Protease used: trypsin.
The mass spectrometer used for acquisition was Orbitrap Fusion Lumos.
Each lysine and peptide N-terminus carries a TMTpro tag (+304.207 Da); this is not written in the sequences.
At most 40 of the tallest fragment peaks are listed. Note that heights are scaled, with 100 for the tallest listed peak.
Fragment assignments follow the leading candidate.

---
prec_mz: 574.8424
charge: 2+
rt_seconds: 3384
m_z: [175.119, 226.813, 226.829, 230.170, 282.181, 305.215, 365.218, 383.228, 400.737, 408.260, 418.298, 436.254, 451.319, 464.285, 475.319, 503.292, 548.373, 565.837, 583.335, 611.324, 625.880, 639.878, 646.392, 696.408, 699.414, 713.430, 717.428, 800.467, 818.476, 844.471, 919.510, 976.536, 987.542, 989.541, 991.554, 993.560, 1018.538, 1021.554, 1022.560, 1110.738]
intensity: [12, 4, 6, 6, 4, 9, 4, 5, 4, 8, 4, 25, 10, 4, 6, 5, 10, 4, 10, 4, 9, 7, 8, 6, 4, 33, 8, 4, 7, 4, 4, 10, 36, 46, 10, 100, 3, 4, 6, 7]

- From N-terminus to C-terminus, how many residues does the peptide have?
  Residue count: 8.

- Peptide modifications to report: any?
  No reportable modification.

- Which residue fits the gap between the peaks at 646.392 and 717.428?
  Delta = 71.036; match: alanine (A) (residue mass 71.037).

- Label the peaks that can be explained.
  175.119: y1; 503.292: y5; 713.430: y7; 436.254: b1; 646.392: b3; 717.428: b4; 818.476: b5; 696.408: y7-NH3; 699.414: b4-H2O; 800.467: b5-H2O; 408.260: a1; 565.837: precursor-H2O(2+); 282.181: internal PIA; 383.228: internal PIAT; 305.215: whole tag

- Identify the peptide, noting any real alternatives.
  MPIATVGR (0.99)

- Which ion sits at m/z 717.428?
  Assignment for m/z 717.428: b4, i.e. the first 4 residues (MPIA), charge 1+.

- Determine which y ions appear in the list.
  y1, y5 and y7.